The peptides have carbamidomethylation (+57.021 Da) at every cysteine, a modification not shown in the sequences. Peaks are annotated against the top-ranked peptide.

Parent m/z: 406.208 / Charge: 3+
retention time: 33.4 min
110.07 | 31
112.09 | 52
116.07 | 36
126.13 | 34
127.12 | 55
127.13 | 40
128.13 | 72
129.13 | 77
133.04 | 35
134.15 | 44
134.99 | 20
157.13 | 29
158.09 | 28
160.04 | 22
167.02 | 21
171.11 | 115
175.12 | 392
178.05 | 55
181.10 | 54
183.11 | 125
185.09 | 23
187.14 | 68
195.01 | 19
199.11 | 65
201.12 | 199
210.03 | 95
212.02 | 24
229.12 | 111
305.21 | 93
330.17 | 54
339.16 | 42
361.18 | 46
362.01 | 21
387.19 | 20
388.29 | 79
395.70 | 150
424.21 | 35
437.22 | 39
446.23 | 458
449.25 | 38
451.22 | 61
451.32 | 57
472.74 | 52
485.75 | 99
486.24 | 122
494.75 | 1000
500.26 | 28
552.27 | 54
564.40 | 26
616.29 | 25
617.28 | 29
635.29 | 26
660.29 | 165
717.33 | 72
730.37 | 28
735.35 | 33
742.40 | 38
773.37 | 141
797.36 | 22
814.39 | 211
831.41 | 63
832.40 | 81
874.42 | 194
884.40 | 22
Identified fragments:
175.12 y1 +R
361.18 y3 +AD
181.10 y3^2
339.16 y5^2 +CR
395.70 y6^2 +L
446.23 y7^2 +T
494.75 y8^2 +P
330.17 y8^3
552.27 y9^2 +D
229.12 b2 +ID
158.09 y1-NH3
500.26 y4-NH3
660.29 y5-NH3
773.37 y6-NH3
387.19 y6-NH3^2
874.42 y7-NH3
437.22 y7-H2O^2
485.75 y8-H2O^2
486.24 y8-NH3^2
201.12 a2
171.11 PT-CO internal
199.11 PT internal
112.09 immonium R-NH3
133.04 immonium C(cam)
Peptide call: IDPTLCRADR (confidence 99%)
Calculated monoisotopic mass: 1215.6030 Da
Matched intensity: 65%
Bond coverage: 7 of 9
Residues whose order the peaks leave open: C6-R7, A8-D9

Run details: Species in the dataset: Acyrthosiphon pisum and Mus musculus. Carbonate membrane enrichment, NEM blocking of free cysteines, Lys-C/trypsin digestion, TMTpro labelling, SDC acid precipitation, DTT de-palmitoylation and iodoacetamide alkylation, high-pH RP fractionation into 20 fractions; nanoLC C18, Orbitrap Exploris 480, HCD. The peptides come from proteins digested with trypsin. The fragmentation method was HCD.